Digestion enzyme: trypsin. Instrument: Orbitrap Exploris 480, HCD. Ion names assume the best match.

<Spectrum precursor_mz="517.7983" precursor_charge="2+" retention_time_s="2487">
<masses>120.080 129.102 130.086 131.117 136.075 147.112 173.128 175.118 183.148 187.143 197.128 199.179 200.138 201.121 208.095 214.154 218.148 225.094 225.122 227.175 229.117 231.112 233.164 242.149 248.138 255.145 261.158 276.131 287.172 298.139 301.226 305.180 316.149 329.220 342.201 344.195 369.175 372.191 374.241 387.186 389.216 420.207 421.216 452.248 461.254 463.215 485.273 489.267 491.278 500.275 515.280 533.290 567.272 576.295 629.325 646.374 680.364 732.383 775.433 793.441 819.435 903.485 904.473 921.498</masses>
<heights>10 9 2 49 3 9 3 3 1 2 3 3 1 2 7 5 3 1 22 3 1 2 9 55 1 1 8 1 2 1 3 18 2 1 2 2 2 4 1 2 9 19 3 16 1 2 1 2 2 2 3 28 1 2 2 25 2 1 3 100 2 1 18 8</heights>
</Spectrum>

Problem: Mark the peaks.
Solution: y1 +K 147.112 | y2 +A 218.148 | y3 +S 305.180 | y4 +D 420.207 | y5 +I 533.290 | y6 +I 646.374 | y7 +F 793.441 | y8 +Q 921.498 | y8^2+ 461.254 | b2 +LQ 242.149 | b3 +F 389.216 | y1-18 129.102 | y1-17 130.086 | y2-18 200.138 | y2-17 201.121 | y3-18 287.172 | y5-18 515.280 | y7-18 775.433 | y8-18 903.485 | y8-17 904.473 | y8-18^2+ 452.248 | b2-17 225.122 | b3-17 372.191 | b4-17 485.273 | a2 214.154 | internal-II-28 199.179 | internal-II 227.175 | internal-ID 229.117 | internal-FI-28 233.164 | internal-QF-28 248.138 | internal-FI 261.158 | internal-QF 276.131 | internal-IDS-18 298.139 | internal-IDS 316.149 | internal-IID 342.201 | internal-FII 374.241 | internal-IDSA 387.186 | internal-FIID 489.267 | F immonium 120.080

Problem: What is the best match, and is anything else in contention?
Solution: LQFIIDSAK
Probability: 99%
Lower-ranked matches: none in contention

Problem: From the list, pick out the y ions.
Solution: y1, y2, y3, y4, y5, y6, y7 and y8.

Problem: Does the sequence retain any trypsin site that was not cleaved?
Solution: No missed cleavages.